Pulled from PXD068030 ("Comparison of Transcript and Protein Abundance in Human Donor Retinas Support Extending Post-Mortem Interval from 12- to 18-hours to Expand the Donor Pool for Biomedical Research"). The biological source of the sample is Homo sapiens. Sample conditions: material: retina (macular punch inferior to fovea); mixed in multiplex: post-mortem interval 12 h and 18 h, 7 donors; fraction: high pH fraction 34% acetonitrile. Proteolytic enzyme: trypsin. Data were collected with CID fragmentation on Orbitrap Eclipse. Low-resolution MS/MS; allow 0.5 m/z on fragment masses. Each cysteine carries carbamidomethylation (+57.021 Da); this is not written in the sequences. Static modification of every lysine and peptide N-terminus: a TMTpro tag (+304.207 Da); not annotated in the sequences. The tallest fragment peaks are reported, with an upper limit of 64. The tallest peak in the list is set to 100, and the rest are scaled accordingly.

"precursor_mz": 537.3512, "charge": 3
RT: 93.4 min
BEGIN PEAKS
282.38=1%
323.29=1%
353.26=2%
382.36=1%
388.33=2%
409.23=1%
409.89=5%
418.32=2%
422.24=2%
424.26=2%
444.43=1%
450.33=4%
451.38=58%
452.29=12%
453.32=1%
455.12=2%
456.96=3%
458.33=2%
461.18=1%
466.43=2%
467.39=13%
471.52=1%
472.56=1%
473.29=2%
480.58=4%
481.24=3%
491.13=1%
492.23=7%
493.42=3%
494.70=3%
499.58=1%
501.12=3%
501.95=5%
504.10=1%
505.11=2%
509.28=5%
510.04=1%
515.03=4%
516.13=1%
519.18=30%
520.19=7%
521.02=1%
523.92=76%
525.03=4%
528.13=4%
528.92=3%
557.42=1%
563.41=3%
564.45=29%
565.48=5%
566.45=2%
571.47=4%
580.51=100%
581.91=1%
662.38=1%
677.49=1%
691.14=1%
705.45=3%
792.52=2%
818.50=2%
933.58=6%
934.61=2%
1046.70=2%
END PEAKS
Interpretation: SSLLLDLIK
Posterior probability: 99%
Mods: only the fixed ones | Elemental formula: C62[13C]14H134N12[15N]4O20 | Theoretical neutral mass: 1609.0311 Da | Precursor mass error: +0.4 ppm | Bonds covered: 5 of 8
Annotation: b4++ at 353.26, b5++ at 409.89, y1 at 451.38, y1 13C at 452.29, b6++ at 467.39, b7-H2O++ at 515.03, b7++ at 523.92, y2 at 564.45, y2 13C at 565.48, b8-H2O++ at 571.47, b8++ at 580.51, b4 at 705.45, b6 at 933.58, b6 13C at 934.61